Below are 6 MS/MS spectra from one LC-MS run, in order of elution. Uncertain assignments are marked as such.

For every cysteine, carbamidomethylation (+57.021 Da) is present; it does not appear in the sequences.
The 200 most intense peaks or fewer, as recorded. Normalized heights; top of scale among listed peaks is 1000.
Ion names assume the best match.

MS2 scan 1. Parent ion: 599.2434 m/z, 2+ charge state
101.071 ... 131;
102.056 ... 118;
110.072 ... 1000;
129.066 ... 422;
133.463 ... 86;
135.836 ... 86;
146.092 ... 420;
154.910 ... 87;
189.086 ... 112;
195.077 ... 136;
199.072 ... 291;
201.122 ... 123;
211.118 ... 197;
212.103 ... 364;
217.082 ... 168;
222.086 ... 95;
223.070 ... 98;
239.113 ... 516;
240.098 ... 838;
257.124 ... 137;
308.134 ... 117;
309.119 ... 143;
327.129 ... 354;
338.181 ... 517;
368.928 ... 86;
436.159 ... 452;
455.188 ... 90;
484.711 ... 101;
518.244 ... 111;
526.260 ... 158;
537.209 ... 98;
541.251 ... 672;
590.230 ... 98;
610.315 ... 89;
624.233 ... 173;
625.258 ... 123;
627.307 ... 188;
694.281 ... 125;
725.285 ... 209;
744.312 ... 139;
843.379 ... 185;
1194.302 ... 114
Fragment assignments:
110.072,H immonium
240.098,b2-NH3
338.181,y3-H3PO4
239.113,b2-H2O
436.159,y3
327.129,b3-NH3
199.072,int(SE-H2O)
725.285,y6
627.307,y6-H3PO4
843.379,y8-H3PO4
624.233,y5
217.082,int(SE)
526.260,y5-H3PO4
744.312,b7-H2O
257.124,b2
101.071,a1
201.122,y2-H3PO4
102.056,E immonium
189.086,int(TS)
484.711,b9-H3PO4^2
537.209,y4
455.188,b4-H2O
Putative peptide: QQSETSTHS(ph)I [98%]
Chemical formula: C44H73N14O23P; Matched intensity: 62%

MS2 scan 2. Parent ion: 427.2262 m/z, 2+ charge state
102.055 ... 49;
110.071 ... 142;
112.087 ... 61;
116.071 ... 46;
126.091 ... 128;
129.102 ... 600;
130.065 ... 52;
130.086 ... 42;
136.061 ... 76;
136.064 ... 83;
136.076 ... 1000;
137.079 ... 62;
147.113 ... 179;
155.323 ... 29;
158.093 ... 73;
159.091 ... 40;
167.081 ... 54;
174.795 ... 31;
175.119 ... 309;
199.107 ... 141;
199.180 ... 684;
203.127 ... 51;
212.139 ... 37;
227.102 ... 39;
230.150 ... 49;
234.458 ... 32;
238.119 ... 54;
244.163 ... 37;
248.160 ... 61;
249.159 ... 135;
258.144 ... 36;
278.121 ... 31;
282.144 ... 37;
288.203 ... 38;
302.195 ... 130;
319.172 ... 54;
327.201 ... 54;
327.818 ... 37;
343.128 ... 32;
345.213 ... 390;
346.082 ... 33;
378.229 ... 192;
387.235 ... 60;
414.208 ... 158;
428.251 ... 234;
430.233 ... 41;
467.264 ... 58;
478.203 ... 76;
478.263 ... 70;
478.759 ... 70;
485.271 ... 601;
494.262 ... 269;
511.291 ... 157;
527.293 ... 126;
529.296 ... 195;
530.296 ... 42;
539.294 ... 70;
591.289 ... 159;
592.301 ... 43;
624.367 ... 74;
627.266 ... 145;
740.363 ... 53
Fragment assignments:
199.180,a2
129.102,y1-H2O
345.213,y3
428.251,y4-H2O
529.296,y5-H3PO4
147.113,y1
248.160,y2
327.201,y3-H2O
740.363,y6
230.150,y2-H2O
530.296,y5-H3PO4+i
130.086,y1-NH3
Putative peptide: IIT(ph)TPTK [70%] or IITT(ph)PTK [30%]
Same sequence; the site is what is uncertain.

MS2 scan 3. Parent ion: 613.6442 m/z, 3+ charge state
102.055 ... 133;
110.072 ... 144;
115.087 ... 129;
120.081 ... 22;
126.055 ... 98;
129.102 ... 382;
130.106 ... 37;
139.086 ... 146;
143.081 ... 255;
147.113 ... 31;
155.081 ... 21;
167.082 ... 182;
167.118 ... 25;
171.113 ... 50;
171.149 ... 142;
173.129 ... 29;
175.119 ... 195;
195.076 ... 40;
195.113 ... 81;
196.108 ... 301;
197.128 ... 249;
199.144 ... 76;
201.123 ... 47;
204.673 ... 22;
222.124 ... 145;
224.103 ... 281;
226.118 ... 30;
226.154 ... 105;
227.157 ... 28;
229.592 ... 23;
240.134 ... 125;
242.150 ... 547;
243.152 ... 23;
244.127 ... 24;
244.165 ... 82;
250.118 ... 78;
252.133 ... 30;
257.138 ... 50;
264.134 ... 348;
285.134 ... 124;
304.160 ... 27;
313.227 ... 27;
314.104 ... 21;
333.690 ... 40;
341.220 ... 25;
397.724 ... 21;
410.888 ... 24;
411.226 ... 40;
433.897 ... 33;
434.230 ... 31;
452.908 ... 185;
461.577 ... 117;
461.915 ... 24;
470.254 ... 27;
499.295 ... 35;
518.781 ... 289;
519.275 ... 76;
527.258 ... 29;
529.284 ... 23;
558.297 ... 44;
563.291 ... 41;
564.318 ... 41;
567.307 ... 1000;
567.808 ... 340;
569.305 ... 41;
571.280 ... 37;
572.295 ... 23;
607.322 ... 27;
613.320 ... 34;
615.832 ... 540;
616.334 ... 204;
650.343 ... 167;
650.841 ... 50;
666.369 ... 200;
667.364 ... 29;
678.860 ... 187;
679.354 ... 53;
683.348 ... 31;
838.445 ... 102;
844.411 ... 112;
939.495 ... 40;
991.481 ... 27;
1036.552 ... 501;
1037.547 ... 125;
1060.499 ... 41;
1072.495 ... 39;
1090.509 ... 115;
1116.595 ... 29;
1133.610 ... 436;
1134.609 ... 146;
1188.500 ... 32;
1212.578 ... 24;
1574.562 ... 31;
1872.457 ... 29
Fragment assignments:
567.307,y10^2
242.150,b3
615.832,y11^2
1036.552,y9
1133.610,y10
567.808,y10^2+i
518.781,y9^2
143.081,b2
616.334,y11^2+i
666.369,y5
175.119,y1
650.343,y12-H3PO4^2
1134.609,y10+i
110.072,H immonium
171.149,int(VV-CO)
102.055,E immonium
115.087,a2
1037.547,y9+i
838.445,y7
195.113,int(PP)
199.144,int(VV)
171.113,int(AV)
650.841,y12-H3PO4^2+i
201.123,int(VT)
558.297,y10-H2O^2
333.690,y5^2
939.495,y8
173.129,int(VT-CO)
304.160,y2
470.254,y8^2
607.322,y11-NH3^2
341.220,b4
167.118,int(PP-CO)
243.152,b3+i
Putative peptide: AAVVTS(ph)PPPTTAPHKER [98%]
Chemical formula: C77H128N23O27P; Matched intensity: 57%

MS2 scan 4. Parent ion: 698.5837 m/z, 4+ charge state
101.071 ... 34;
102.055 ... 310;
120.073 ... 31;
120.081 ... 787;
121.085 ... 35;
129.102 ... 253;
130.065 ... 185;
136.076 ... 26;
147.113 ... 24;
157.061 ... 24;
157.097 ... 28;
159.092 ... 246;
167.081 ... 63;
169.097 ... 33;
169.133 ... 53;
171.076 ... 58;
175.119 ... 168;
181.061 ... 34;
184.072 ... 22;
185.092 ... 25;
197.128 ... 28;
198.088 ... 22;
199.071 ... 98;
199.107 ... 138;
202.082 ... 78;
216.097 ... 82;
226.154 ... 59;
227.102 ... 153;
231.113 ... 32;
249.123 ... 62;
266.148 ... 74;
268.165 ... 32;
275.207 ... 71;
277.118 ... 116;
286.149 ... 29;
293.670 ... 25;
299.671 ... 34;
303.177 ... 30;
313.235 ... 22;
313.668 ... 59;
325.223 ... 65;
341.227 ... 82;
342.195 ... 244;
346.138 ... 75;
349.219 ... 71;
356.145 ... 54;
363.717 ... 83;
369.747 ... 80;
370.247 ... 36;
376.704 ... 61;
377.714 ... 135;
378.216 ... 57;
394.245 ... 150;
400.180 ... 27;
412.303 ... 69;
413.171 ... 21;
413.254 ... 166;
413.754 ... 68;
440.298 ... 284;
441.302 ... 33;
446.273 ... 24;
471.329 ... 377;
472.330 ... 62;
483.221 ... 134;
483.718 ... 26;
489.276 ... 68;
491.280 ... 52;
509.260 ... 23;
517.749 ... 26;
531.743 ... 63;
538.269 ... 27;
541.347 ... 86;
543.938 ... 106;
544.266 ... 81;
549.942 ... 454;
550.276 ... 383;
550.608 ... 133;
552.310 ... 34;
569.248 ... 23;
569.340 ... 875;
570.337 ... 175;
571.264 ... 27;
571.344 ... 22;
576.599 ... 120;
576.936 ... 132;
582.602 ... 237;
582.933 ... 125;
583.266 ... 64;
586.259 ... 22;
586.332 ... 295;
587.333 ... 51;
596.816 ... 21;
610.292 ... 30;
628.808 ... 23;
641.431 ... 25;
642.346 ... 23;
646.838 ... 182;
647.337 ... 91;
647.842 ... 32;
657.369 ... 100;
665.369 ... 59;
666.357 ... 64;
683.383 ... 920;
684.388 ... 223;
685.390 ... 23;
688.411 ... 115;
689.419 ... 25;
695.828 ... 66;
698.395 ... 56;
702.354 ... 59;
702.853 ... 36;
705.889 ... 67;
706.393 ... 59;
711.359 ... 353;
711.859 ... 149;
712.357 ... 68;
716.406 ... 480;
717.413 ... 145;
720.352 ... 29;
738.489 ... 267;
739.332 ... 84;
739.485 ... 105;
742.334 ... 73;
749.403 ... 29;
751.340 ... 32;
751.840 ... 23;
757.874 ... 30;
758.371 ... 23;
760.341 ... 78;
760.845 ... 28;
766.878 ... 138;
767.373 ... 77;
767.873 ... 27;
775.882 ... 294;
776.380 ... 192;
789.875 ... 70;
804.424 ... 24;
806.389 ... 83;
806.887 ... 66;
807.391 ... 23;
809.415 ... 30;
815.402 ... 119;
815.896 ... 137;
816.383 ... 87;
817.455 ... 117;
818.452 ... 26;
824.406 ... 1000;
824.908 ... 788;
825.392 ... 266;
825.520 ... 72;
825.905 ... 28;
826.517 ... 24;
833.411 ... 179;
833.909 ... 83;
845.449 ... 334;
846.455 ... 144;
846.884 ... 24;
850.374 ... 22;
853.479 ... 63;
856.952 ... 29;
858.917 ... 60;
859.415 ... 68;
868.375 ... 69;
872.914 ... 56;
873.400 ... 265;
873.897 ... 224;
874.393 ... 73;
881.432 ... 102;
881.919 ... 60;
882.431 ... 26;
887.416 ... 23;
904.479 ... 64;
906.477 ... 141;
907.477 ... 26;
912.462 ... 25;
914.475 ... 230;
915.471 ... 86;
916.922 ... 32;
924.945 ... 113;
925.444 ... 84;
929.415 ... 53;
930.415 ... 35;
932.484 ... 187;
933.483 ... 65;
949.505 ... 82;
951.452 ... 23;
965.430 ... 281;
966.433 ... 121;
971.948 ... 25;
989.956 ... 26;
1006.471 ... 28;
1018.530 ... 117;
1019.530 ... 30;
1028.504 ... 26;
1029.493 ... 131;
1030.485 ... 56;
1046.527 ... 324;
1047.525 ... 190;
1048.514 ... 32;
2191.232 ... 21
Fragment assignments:
824.406,y15-H3PO4^2
683.383,y6
569.340,b5
824.908,y15-H3PO4^2+i
120.081,F immonium
716.406,b6
711.359,y13-H3PO4^2
845.449,b7
1046.527,b9
102.055,E immonium
586.332,y5
775.882,y14-H3PO4^2
440.298,b4
965.430,y17-NH3^2
873.400,y15^2
342.195,y6^2
582.602,y15^3
914.475,b8-H2O
873.897,y15^2+i
684.388,y6+i
776.380,y14-H3PO4^2+i
1047.525,b9+i
932.484,b8
646.838,y12-H3PO4^2
175.119,y1
227.102,int(PE)
711.859,y13-H3PO4^2+i
717.413,b6+i
846.455,b7+i
906.477,y9-H3PO4
199.107,int(PE-CO)
1029.493,b9-NH3
582.933,y15^3+i
817.455,a7
1018.530,a9
277.118,int(EF)
688.411,a6
924.945,y17-H3PO4^2
881.432,y16-H3PO4^2
647.337,y12-H3PO4^2+i
541.347,a5
915.471,b8-H2O+i
925.444,y17-H3PO4^2+i
341.227,b3
760.341,y13^2
202.082,int(SN)
874.393,y15^2+2i
742.334,int(PEETRE)
412.303,a4
712.357,y13-H3PO4^2+2i
489.276,y4
695.828,y12^2
933.483,b8+i
583.266,y15^3+2i
666.357,y6-NH3
167.081,int(PS-H2O)
249.123,int(EF-CO)
376.704,y7-H3PO4^2
665.369,y6-H2O
356.145,int(PEE)
587.333,y5+i
121.085,F immonium+i
101.071,Q immonium
552.310,b5-NH3
441.302,b4+i
647.842,y12-H3PO4^2+2i
751.340,y13-H2O^2
303.177,y2
1019.530,a9+i
286.149,y2-NH3
760.845,y13^2+i
157.097,int(PS-CO)
1028.504,b9-H2O
818.452,a7+i
907.477,y9-H3PO4+i
293.670,y5^2
689.419,a6+i
185.092,int(PS)
685.390,y6+2i
751.840,y13-H2O^2+i
313.235,a3
184.072,int(SN-H2O)
850.374,y7
Putative peptide: RALVEFESNPEETREPGS(ph)PPSVQR [99%]
Chemical formula: C115H184N35O44P; Matched intensity: 61%

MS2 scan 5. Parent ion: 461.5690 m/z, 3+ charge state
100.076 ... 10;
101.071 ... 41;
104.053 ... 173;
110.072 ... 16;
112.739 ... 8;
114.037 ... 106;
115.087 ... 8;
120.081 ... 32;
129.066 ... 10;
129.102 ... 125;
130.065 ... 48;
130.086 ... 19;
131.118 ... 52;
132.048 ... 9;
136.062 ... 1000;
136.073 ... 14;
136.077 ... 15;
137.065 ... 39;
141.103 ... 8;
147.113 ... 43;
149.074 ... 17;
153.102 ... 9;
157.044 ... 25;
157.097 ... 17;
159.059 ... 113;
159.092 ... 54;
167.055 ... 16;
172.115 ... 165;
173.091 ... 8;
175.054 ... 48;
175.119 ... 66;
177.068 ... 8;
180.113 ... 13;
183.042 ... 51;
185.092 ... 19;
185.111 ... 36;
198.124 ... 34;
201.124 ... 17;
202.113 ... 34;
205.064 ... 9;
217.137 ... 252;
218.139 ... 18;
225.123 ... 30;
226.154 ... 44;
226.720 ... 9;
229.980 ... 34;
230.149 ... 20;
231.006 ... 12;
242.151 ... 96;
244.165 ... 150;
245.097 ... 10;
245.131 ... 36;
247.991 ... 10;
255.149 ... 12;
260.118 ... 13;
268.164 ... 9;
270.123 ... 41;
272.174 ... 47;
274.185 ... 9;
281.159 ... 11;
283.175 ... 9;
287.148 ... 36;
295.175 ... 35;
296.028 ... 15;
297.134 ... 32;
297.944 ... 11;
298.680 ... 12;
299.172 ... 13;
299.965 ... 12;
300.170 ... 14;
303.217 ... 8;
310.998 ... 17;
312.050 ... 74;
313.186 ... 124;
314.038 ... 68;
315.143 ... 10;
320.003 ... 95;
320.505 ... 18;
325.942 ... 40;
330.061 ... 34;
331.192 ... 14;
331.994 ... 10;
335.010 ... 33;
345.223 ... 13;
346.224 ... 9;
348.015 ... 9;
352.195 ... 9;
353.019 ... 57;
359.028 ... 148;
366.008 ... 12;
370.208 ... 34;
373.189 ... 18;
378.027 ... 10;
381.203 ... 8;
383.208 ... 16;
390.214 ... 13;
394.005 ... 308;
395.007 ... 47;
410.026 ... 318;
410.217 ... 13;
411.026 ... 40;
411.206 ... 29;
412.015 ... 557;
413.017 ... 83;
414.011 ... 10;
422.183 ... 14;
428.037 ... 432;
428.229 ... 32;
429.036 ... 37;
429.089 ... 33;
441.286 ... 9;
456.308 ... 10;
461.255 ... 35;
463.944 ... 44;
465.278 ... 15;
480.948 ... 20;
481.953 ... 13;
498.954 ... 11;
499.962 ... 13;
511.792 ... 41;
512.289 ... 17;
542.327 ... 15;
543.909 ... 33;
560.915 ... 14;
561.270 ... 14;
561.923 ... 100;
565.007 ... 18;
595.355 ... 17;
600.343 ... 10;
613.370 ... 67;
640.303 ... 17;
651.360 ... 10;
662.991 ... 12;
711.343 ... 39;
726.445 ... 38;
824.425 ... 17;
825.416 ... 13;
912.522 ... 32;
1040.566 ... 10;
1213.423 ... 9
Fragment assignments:
217.137,a2
104.053,M immonium
244.165,y2
129.102,y1-H2O
313.186,y3-H3PO4
613.370,y6-H3PO4
159.092,W immonium
226.154,y2-H2O
147.113,y1
101.071,Q immonium
711.343,y6
726.445,y7-H3PO4
245.131,b2
912.522,y8-H3PO4
130.086,y1-NH3
218.139,a2+i
373.189,b3
157.097,y3-H3PO4^2
640.303,y5
824.425,y7
542.327,y5-H3PO4
441.286,y4-H3PO4
Putative peptide: MLQWLATKS(ph)PK [80%] or MLQWLAT(ph)KSPK [15%]
Same sequence; the site is what is uncertain.

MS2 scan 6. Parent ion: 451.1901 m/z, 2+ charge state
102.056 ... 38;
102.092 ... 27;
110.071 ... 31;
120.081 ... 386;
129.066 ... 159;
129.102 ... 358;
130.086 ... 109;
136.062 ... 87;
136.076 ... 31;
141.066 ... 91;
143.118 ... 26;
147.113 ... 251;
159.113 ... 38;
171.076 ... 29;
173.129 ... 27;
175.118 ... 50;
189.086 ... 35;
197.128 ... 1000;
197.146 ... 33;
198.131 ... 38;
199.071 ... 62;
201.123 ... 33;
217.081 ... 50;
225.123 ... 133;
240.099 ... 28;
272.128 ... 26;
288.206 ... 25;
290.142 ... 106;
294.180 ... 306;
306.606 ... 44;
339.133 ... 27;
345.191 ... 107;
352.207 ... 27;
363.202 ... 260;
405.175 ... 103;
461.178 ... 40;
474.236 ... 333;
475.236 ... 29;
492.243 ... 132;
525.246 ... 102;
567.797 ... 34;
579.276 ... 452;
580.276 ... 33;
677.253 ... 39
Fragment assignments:
197.128,a2
579.276,y5-H3PO4
120.081,F immonium
129.102,y1-H2O
294.180,y2
363.202,y3-H3PO4
147.113,y1
225.123,b2
492.243,y4-H3PO4
130.086,y1-NH3
290.142,y5-H3PO4^2
199.071,int(SE-H2O)
217.081,int(SE)
461.178,y3
677.253,y5
102.056,E immonium
198.131,a2+i
189.086,int(SE-CO)
201.123,int(LS)
580.276,y5-H3PO4+i
173.129,int(LS-CO)
339.133,y5^2
Putative peptide: (pyro)-QLSES(ph)FK [99%]
Chemical formula: C37H57N8O16P; Matched intensity: 73%

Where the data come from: Sample from Homo sapiens. Cells lysed in guanidine HCl, trypsin digested, desalted on C18, phosphopeptides enriched by Fe3+-IMAC; nanoLC 3.5 h gradient on C18, Q Exactive Plus, data-dependent HCD, label-free. The sample: health: multiple myeloma; strain: AMO-1; extract: phosphopeptide enrichment (Fe3+-IMAC). The digest was prepared with trypsin. The mass spectrometer used was Q Exactive Plus, with HCD as the fragmentation method.